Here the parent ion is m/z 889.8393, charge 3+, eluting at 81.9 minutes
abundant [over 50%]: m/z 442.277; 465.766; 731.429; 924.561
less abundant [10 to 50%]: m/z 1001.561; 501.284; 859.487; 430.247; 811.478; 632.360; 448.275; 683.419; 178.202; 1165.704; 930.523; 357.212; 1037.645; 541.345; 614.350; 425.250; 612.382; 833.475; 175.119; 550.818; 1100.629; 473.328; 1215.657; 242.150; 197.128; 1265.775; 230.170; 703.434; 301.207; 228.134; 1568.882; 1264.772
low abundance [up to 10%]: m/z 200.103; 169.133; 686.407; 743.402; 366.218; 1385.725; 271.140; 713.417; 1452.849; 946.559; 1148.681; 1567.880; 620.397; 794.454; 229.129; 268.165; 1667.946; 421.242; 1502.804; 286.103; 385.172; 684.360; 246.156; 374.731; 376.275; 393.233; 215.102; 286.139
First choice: [TMT6plex]-AFPSVQAAVDSTVQILQAAVPVAR, near certain
Molecular formula: C117[13C]4H200N31[15N]O35
Theoretical neutral mass: 2666.4958 Da
Precursor error: +0.1 ppm
Explained intensity: 71%
Bond coverage: 20 of 23
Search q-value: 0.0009
Termini: one end was not made by the enzyme
Order not fixed by the main ion series: P3-S4, S11-T12, P21-V22
Peak labels: VP-CO internal at 169.13; y1 at 175.12; VP internal at 197.13; QA internal at 200.10; VD internal at 215.10; VQ internal at 228.13; y2-NH3 at 229.13; whole tag at 230.17; QI internal at 242.15; y2 at 246.16; AVP internal at 268.17; QAA internal at 271.14; AVD internal at 286.14; b1 at 301.21; y4-NH3 at 425.25; y4 at 442.28; b2 at 448.28; y5 at 541.35; y6 at 612.38; b4-H2O at 614.35; b4 at 632.36; y7 at 683.42; a5 at 703.43; b5-H2O at 713.42; b5 at 731.43; y8-NH3 at 794.45; y8 at 811.48; b6 at 859.49; y9 at 924.56; b7 at 930.52; b8 at 1001.56; y10 at 1037.65; b9 at 1100.63; y11-NH3 at 1148.68; y11 at 1165.70; b10 at 1215.66; y12 at 1264.77; y12 isotope at 1265.78; b12-H2O at 1385.73; y14 at 1452.85; b13 at 1502.80; y15 at 1567.88; y15 isotope at 1568.88

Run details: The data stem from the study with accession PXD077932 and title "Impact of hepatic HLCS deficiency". Species sampled: Mus musculus. Sample details: run type: fraction series; material: liver; genotype: Hlcs floxed; time: 24 h fasted; tmt mix: eGFP-injected control and iCre-injected Hlcs liver knockout; fraction: 24. Proteins were cut into peptides with trypsin. Setup: Orbitrap Fusion Lumos, HCD.